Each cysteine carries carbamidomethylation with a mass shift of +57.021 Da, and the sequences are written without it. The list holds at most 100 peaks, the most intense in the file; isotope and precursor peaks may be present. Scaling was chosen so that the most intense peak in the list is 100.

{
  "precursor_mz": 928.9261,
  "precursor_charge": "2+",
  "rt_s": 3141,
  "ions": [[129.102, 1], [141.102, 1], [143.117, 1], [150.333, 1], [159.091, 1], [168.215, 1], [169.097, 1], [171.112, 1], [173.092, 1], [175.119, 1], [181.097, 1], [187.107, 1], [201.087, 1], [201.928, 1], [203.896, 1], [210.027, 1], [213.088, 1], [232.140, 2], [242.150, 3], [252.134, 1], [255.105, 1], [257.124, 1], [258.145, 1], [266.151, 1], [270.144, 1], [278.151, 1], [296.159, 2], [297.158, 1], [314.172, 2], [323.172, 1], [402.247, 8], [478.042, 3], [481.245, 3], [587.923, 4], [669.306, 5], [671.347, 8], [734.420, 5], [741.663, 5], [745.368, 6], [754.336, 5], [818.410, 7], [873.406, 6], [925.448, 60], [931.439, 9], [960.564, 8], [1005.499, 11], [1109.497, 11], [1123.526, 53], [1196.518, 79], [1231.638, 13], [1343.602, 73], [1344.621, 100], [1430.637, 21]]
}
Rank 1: GLAANSFSMCFGPDGIGR - 99%
Modified residues: only the fixed ones
Formula: C79H121N23O25S2
Monoisotopic mass: 1855.8345 Da
Error: +1.7 ppm
Bonds covered: 11 of 17
Observed mass: 1855.838 Da
What each peak is: 175.119 (y1 +R); 232.140 (y2 +G); 402.247 (y4 +GI); 671.347 (y7 +GPD); 818.410 (y8 +F); 1109.497 (y10 +MC); 1196.518 (y11 +S); 1343.602 (y12 +F); 1430.637 (y13 +S); 171.112 (b2 +GL); 242.150 (b3 +A); 143.117 (a2); 213.088 (PD internal); 257.124 (AAN internal)

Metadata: The sample was digested using trypsin. Acquisition instrument: Q Exactive.